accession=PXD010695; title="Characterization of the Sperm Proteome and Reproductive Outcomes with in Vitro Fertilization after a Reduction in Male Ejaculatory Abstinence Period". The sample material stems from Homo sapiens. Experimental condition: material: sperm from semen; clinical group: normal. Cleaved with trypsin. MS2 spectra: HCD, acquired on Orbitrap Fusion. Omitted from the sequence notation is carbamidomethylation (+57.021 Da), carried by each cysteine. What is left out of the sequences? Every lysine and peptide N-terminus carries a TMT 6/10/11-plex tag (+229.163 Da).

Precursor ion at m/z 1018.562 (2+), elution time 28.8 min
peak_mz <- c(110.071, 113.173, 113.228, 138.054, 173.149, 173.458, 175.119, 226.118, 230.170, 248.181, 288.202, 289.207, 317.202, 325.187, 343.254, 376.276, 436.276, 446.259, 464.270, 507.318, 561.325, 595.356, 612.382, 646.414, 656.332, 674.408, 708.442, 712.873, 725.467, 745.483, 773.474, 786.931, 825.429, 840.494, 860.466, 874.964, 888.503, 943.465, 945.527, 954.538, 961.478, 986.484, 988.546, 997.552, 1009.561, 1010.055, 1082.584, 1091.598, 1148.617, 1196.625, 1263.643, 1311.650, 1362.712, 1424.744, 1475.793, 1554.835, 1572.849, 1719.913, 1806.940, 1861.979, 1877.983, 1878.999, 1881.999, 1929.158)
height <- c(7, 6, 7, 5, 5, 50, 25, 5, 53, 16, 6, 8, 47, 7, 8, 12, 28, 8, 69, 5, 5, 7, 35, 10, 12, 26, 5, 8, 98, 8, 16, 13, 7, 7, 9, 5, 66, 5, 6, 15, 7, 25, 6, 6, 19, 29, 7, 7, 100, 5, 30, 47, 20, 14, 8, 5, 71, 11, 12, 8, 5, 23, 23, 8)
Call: SFPLVDGHNDLPQVLR [firm]
Modified residues: only the fixed ones
Elemental formula: C89[13C]4H147N24[15N]O26
Bond coverage: 14 of 15
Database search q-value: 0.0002
Protein match: Dipeptidase 3 (DPEP3, Q9H4B8)
Position in protein: 90-105
Protein's organism: Homo sapiens
Observed mass: 2035.109 Da
Interpreted peaks: y1 (175.119), y2 (288.202), y5 (612.382), y6 (725.467), y7 (840.494), y8 (954.538), y9 (1091.598), y10 (1148.617), y11 (1263.643), y12 (1362.712), y13 (1475.793), y14 (1572.849), y14^2+ (786.931), y15 (1719.913), y15^2+ (860.466), b1 (317.202), b2 (464.270), b3 (561.325), b4 (674.408), b5 (773.474), b6 (888.503), b7 (945.527), b8 (1082.584), b9 (1196.625), b10 (1311.650), b10^2+ (656.332), b11 (1424.744), b11^2+ (712.873), b13^2+ (825.429), b14^2+ (874.964), y5-NH3 (595.356), y6-NH3 (708.442), y14-H2O (1554.835), b2-H2O (446.259), a1 (289.207), a2 (436.276), a4 (646.414), a5 (745.483), precursor-H2O^2+ (1009.561), precursor-NH3^2+ (1010.055), int(PQ) (226.118), int(PQV) (325.187), imm H (110.071), cleaved tag (230.170)